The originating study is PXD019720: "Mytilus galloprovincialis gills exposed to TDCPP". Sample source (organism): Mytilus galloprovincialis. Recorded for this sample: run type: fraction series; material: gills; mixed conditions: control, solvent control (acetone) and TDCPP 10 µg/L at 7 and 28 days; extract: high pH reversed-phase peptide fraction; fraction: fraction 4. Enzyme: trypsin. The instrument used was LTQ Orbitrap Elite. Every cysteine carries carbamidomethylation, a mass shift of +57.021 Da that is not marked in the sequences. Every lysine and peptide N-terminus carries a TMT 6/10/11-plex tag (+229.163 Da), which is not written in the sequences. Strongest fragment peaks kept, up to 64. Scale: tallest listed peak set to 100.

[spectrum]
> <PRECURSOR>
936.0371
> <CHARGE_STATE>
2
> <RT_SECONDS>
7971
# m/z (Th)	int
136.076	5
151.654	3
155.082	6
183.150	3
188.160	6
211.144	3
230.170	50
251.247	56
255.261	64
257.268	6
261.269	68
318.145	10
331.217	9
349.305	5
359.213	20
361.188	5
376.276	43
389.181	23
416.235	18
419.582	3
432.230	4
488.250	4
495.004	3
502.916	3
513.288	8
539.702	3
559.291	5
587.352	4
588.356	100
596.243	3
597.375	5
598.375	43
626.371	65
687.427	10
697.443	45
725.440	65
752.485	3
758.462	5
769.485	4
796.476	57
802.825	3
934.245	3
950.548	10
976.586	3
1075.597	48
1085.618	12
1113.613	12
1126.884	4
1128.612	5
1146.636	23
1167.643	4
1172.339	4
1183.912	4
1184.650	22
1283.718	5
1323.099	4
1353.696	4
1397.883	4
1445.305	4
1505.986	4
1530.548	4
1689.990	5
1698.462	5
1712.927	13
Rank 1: EGPLVAPGYAVPDK (99%)
PTMs: only the fixed ones | Formula: C81[13C]8H141N17[15N]2O24 | Calculated monoisotopic mass: 1870.0606 Da | Precursor error: -0.5 ppm | Intensity explained: 69% | Cleavages seen: 11 of 13 | From protein: Mitochondria-eating protein C-terminal domain-containing protein (MGAL_10B076470, A0A8B6D420) | Location: 107-120 | Protein's organism: Mytilus galloprovincialis | Measured neutral mass: 1870.060 Da | Residues the ladder does not order: P7-G8, P12-D13
Assigned peaks:
immonium Y: 136.076
int(GP): 155.082
int(PL-CO): 183.150
int(PL): 211.144
cleaved tag: 230.170
int(PGY): 318.145
a1: 331.217
b1: 359.213
y1: 376.276
int(APGY): 389.181
b2: 416.235
int(PGYAV): 488.250
b3: 513.288
y3: 588.356
a4: 598.375
b4: 626.371
y4: 687.427
a5: 697.443
b5: 725.440
y5: 758.462
b6: 796.476
b8: 950.548
y8: 1075.597
a9: 1085.618
b9: 1113.613
y9: 1146.636
b10: 1184.650
b11: 1283.718